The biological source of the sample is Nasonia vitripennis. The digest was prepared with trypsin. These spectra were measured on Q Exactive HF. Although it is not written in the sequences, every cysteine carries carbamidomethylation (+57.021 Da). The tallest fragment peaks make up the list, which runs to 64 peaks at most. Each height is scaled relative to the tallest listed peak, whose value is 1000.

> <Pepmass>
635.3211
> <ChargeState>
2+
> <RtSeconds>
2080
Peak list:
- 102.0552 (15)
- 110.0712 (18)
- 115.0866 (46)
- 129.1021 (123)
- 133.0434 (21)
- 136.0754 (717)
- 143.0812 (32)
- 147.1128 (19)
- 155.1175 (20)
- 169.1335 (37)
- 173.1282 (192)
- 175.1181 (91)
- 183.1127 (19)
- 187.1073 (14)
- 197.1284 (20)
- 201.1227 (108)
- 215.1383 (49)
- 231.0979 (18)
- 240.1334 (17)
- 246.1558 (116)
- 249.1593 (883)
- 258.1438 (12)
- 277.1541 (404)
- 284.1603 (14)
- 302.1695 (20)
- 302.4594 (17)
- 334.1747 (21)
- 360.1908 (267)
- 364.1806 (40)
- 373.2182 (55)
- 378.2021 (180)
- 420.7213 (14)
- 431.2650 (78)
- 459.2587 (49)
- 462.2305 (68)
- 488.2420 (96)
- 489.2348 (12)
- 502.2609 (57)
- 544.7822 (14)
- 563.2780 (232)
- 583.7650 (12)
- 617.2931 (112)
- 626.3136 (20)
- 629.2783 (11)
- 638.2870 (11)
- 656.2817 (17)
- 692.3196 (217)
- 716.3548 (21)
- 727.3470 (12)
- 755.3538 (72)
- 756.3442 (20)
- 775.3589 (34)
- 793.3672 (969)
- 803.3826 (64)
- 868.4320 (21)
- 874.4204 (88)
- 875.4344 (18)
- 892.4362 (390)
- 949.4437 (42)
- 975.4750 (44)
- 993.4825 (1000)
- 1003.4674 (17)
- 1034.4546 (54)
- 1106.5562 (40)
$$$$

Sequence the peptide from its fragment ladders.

The precursor at m/z 635.3211 with charge 2+ has a neutral mass of 1268.628 Da.

The y series goes from the C-terminus, and its starting value is water plus a proton (19.018):
y1 175.1181: +156.1003 = R
y2 246.1558: +71.0377 = A
y4 462.2305: +216.0747 = possibly D + T, or E + S (order not shown)
y5 563.2780: +101.0475 = T
y6 692.3196: +129.0416 = E
y7 793.3672: +101.0476 = T
y8 892.4362: +99.0690 = V
y9 993.4825: +101.0463 = T
End of the y ladder to MH+: 276.15 = possibly L/I + Y (order not shown)

b ladder from the N-terminus, baseline proton = 1.007:
b2 277.1541: +276.1468 = possibly L/I + Y (order not shown)
b3 378.2021: +101.0480 = T

What the steps support is [gap 276.1468]TVTET[gap 216.0747]AR; they leave the rest open.

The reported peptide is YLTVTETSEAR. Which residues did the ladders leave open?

276.1468 = YL (calculated 276.147)
216.0747 = SE (calculated 216.075)
Its calculated mass is 1268.625 Da, and the precursor gives 1268.628.

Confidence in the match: firm, 99%
Annotation: 175.1181 (y1), 246.1558 (y2), 462.2305 (y4), 563.2780 (y5), 692.3196 (y6), 793.3672 (y7), 892.4362 (y8), 993.4825 (y9), 277.1541 (b2), 378.2021 (b3), 775.3589 (y7-H2O), 874.4204 (y8-H2O), 975.4750 (y9-H2O), 488.2420 (y9-H2O(2+)), 544.7822 (y10-H2O(2+)), 360.1908 (b3-H2O), 459.2587 (b4-H2O), 249.1593 (a2), 626.3136 (precursor-H2O(2+)), 173.1282 (internal TV-CO), 183.1127 (internal TV-H2O), 197.1284 (internal LT-H2O), 201.1227 (internal TV), 215.1383 (internal LT), 231.0979 (internal TE), 284.1603 (internal TVT-H2O), 302.1695 (internal TVT), 102.0552 (E immonium), 136.0754 (Y immonium)